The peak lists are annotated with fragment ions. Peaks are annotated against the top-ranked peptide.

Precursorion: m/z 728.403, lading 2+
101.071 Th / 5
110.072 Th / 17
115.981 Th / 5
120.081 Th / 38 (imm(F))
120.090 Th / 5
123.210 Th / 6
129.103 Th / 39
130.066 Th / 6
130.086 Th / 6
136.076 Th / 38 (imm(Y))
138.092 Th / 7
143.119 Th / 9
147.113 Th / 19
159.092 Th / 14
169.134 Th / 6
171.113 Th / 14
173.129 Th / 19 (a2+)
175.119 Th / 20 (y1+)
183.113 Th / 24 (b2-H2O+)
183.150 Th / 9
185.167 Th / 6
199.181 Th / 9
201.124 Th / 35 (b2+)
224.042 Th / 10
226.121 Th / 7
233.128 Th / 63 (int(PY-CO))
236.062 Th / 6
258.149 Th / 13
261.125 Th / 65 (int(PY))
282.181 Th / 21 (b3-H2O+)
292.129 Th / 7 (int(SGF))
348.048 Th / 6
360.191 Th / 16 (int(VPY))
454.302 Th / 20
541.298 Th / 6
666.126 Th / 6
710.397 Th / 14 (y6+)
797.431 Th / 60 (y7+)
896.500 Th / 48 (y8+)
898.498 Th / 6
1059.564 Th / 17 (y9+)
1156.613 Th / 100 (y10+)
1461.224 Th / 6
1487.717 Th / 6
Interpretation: ISVPYVSGFLAFR
Reliability: 99%
Not ruled out: none
Molecular formula: C71H106N16O17
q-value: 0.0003
Source protein: Endonuclease V (nfi, P96724)
Neutral mass: 1454.791 Da

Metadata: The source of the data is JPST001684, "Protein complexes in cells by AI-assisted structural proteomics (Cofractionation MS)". The sample was obtained from Bacillus subtilis subsp. subtilis str. 168. Recorded for this sample: strain: 168. Proteins were digested with trypsin. Analysis was carried out on Q Exactive.